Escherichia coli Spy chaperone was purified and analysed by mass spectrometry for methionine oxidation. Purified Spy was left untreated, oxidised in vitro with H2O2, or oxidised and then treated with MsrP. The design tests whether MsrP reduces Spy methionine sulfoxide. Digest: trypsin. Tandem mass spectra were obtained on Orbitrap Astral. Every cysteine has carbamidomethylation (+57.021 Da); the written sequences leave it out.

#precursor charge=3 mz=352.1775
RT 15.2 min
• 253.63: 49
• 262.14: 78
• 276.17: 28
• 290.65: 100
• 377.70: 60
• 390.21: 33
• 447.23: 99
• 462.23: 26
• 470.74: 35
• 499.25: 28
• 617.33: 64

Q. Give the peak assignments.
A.
- 276.17: y2
- 377.70: y7++
- 390.21: y3
- 447.23: y4
- 462.23: y8-NH3++
- 470.74: y8++
- 499.25: y9++
- 617.33: y6

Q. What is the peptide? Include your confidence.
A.
- GGWHGLGNTR	99%

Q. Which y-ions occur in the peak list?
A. y2, y3, y4, y6, y7, y8 and y9.

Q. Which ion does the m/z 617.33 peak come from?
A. Ion: y6. m/z: 617.33. Corresponds to the last 6 residues (GLGNTR), charge 1+.

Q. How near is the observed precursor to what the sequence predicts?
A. The computed m/z is 352.1774; the error is therefore +0.2 ppm.

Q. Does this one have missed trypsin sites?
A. No.